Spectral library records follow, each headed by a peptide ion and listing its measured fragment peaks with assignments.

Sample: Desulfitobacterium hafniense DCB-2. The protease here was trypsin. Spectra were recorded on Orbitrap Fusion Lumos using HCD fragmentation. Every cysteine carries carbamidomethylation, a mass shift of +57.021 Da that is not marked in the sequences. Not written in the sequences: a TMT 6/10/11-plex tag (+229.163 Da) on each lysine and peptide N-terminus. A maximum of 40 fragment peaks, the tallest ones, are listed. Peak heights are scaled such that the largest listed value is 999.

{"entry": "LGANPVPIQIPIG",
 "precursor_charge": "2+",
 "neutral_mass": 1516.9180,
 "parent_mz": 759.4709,
 "mz": [120.414,136.474,142.490,153.451,167.285,169.134,178.249,178.256,182.886,183.150,184.566,210.816,211.145,220.294,230.171,232.348,243.043,244.777,257.405,279.951,286.177,297.084,329.234,339.205,426.546,438.782,461.878,471.315,508.307,585.359,620.773,682.412,735.267,753.485,766.094,781.480,1116.152,1119.677,1425.261,1474.078],
 "I": [117,100,102,105,110,122,828,999,124,646,107,109,268,125,251,110,111,140,115,119,247,134,142,307,133,132,152,230,162,911,144,272,145,246,127,784,141,248,135,154],
 "ion": ["","","","","","","","","","","","","","","intact tag","","","","","","y3","","","internal PIQ","","","","b3","","b4","","b5","","a6","","b6","","b9","",""]}
Confidence in the match: confident, 99%

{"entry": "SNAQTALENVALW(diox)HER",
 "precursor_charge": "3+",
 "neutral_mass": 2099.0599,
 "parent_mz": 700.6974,
 "mz": [110.072,157.134,175.120,230.171,243.135,251.646,304.163,315.676,348.681,357.195,366.200,392.713,424.196,431.248,441.223,474.290,502.285,519.312,602.349,630.344,642.266,659.293,687.366,703.397,713.382,731.392,772.377,774.434,784.419,802.429,826.389,843.414,915.514,942.483,1044.557,1056.526,1158.600,1168.549,1185.569,1298.653],
 "I": [129,110,305,97,125,136,126,110,105,690,277,320,127,526,210,210,664,208,142,818,617,188,123,121,413,587,336,161,161,999,98,880,248,237,175,437,131,128,323,150],
 "ion": ["immonium H","","y1","intact tag","internal LE","","y2","","","","","","y3-NH3","b2","y3","a3","b3","","a4","b4","y4-NH3","y4","","a5","b5-H2O","b5","y5","a6","b6-H2O","b6","y6-NH3","y6","b7","y7","b8","y8","b9","y9-NH3","y9","y10"]}
Confidence in the match: probable, 90%

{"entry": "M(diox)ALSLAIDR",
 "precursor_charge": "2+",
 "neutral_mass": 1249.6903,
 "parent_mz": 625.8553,
 "mz": [157.134,158.093,173.129,175.120,201.124,230.171,268.167,273.121,365.207,376.278,393.202,436.245,464.240,490.321,542.263,549.330,577.324,591.339,591.369,646.345,662.378,664.357,674.385,690.437,691.440,745.414,749.446,759.430,777.440,787.469,791.486,809.413,848.478,858.507,1021.538,1076.586,1092.575,1093.577,1095.584,1096.583],
 "I": [100,126,113,999,96,746,111,172,93,270,311,109,233,166,89,89,298,86,374,193,149,594,112,158,174,87,99,143,437,98,129,109,516,172,117,235,409,464,370,465],
 "ion": ["","y1-NH3","internal LS-CO","y1","internal LS","intact tag","","y2-NH3","a1","","b1","a2","b2","","","a3","b3","","","b4-H2O","","b4","y6","","","","a5","b5-H2O","b5","y7","","","b6","y8","","b8","","","",""]}
Confidence in the match: probable, 90%

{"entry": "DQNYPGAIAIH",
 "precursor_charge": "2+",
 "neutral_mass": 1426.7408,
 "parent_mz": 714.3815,
 "mz": [110.072,136.076,155.082,156.077,157.134,226.120,230.171,251.151,269.162,273.214,311.209,339.204,340.200,345.199,361.690,375.687,393.236,410.242,445.263,452.725,464.273,473.259,549.363,559.307,577.358,587.302,682.411,722.371,733.339,750.366,847.419,887.414,904.440,930.456,947.482,958.451,975.477,1060.567,1088.562,1159.599],
 "I": [430,161,103,999,34,139,102,43,130,32,48,35,40,161,37,60,35,47,49,32,165,145,33,128,105,625,39,408,35,735,34,41,352,33,263,50,640,49,216,151],
 "ion": ["immonium H","immonium Y","internal PG","y1","","internal PGA","intact tag","y2-H2O","y2","","","internal PGAI","y3","b1","","","","internal PGAIA","a2","","","b2","","a3","","b3","","a4","b4-NH3","b4","b5","b6-NH3","b6","","a7","b7-NH3","b7","a8","b8","b9"]}
Confidence in the match: confident, 99%